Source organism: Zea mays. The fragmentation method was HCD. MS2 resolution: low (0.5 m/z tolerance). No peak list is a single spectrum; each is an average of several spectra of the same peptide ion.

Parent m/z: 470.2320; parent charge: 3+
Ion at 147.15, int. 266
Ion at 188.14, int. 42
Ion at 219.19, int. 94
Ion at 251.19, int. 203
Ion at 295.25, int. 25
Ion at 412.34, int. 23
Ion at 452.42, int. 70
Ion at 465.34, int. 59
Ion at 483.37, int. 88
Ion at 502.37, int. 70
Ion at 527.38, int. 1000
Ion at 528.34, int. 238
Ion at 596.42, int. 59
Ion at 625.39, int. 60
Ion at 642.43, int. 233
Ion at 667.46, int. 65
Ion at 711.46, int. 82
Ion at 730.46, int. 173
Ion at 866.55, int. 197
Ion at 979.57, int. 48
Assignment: TNDVLHSN(deam)GPTPR
Confidence: 0.90
Alternatives: none close
Modified residues: deamidation on N8; Calculated monoisotopic mass: 1407.6743 Da; Cleavages seen: 4 of 12; Order taken from the database: T1-V4, H6-S7, G9-R13
Identified fragments:
a2: 188.14
b4-H2O: 412.34
y4-H2O: 452.42
y5: 527.38
y5 13C: 528.34
y6-NH3: 625.39
y6: 642.43
y7-H2O: 711.46
y8: 866.55
y9: 979.57